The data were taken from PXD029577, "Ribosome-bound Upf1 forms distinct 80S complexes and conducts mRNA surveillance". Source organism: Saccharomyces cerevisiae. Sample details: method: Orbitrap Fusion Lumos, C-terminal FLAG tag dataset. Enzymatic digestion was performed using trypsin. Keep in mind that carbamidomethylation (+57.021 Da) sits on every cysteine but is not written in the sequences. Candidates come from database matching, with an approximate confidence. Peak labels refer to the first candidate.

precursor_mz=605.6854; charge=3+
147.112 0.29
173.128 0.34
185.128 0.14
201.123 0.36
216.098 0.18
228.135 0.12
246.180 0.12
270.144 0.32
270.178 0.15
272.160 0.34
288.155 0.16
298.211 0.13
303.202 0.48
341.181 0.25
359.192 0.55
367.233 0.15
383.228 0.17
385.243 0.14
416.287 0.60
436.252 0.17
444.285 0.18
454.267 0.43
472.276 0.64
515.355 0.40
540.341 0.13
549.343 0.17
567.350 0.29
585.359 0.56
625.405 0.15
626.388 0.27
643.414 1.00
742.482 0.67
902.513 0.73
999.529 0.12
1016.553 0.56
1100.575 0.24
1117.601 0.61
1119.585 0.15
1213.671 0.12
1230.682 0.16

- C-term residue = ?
  Lysine, i.e. K.

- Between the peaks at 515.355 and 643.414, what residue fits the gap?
  That is a gap of 128.059, so it matches glutamine (Q) (residue mass 128.059).

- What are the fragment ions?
  m/z 147.11: y1 +K
m/z 246.18: y2 +V
m/z 303.20: y3 +G
m/z 416.29: y4 +L
m/z 515.36: y5 +V
m/z 643.41: y6 +Q
m/z 742.48: y7 +V
m/z 902.51: y8 +C
m/z 1016.55: y9 +N
m/z 1117.60: y10 +T
m/z 1230.68: y11 +I
m/z 201.12: b2 +IS
m/z 288.16: b3 +S
m/z 472.28: b5 +LA
m/z 585.36: b6 +L
m/z 626.39: y6-NH3
m/z 999.53: y9-NH3
m/z 1100.58: y10-NH3
m/z 270.14: b3-H2O
m/z 383.23: b4-H2O
m/z 454.27: b5-H2O
m/z 567.35: b6-H2O
m/z 173.13: a2
m/z 185.13: int(LA)
m/z 216.10: int(TN)
m/z 228.14: int(VQ)
m/z 272.16: int(SLA)
m/z 298.21: int(LAL)
m/z 359.19: int(SSLA)
m/z 385.24: int(SLAL)

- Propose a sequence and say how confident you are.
  ISSLALITNCVQVLGVK
Confidence in the match: almost certain
Next best: none found

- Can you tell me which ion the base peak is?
  The m/z 643.414 peak is y6, meaning the last 6 residues (QVLGVK), charge 1+.

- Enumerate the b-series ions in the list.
  b2, b3, b5 and b6.

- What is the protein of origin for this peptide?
  U3 small nucleolar RNA-associated protein 10 (UTP10, P42945), residues 1349 to 1365.